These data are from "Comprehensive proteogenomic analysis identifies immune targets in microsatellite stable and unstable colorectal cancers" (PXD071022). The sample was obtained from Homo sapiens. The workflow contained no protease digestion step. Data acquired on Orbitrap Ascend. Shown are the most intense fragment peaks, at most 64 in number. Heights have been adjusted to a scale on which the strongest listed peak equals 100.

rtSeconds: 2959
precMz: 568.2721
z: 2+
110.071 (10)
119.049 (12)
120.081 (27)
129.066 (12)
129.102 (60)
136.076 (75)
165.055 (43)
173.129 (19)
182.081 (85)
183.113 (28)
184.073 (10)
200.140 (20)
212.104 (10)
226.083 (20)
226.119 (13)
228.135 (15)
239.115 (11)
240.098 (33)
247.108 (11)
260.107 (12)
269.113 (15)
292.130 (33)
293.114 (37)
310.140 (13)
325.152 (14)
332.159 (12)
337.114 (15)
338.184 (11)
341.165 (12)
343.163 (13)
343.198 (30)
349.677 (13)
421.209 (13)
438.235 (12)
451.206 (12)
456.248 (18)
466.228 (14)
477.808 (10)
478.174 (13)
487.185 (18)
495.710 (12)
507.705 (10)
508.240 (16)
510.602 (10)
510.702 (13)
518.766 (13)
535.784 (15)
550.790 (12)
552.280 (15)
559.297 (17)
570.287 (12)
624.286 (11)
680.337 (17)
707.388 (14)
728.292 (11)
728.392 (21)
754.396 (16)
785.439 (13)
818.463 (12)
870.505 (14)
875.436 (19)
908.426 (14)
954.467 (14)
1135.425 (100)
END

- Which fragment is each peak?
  [(182.081, "y1"), (310.140, "y2"), (228.135, "b2"), (343.163, "b3"), (456.248, "b4"), (570.287, "b5"), (954.467, "b8"), (292.130, "y2-H2O"), (293.114, "y2-NH3"), (325.152, "b3-H2O"), (438.235, "b4-H2O"), (552.280, "b5-H2O"), (680.337, "b6-H2O"), (200.140, "a2"), (136.076, "immonium Y")]

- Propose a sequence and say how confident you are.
  1) QVDLNQQQY (confidence 0.99)

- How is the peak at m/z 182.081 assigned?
  m/z 182.081 is identified as y1, representing the last residue (Y), charge 1+.

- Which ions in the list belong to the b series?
  b2, b3, b4, b5 and b8.

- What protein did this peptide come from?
  Importin subunit alpha-5 (KPNA1, P52294), residues 516 to 524.